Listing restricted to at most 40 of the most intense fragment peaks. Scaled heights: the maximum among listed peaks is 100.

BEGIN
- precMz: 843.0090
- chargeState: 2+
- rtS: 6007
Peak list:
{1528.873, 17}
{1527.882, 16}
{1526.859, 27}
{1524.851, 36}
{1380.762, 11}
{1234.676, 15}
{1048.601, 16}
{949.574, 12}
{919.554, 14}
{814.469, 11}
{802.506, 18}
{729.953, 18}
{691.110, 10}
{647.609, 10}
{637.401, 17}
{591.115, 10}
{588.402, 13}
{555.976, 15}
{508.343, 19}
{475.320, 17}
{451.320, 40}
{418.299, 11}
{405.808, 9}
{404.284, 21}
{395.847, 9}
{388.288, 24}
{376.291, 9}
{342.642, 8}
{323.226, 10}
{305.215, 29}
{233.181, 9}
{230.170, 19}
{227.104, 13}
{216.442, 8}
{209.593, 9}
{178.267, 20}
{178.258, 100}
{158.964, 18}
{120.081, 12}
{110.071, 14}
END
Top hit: [TMTpro]-VALVDFLDGK[TMTpro]
Certainty: very high, 99%
Mods: a TMTpro tag on the N-terminus and a TMTpro tag on K10 | Formula: C66[13C]14H131N13[15N]4O21 | Precursor error: -1.3 ppm | Cleavages seen: 7 of 9 | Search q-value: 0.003 | From protein: Superkiller complex protein 3 (Skic3, F8VPK0) | Organism: Mus musculus
Annotation:
120.081 → imm(F)
305.215 → cleaved tag
376.291 → a1
404.284 → b1
451.320 → y1
475.320 → b2
508.343 → y2
588.402 → b3
802.506 → b5
949.574 → b6
1234.676 → b9

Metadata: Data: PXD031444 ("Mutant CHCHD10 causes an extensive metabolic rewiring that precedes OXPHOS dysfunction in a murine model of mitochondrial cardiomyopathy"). The sample was taken from Mus musculus. Sample conditions: material: heart. Protein cleavage by trypsin. Instrument: Orbitrap Fusion Lumos, HCD.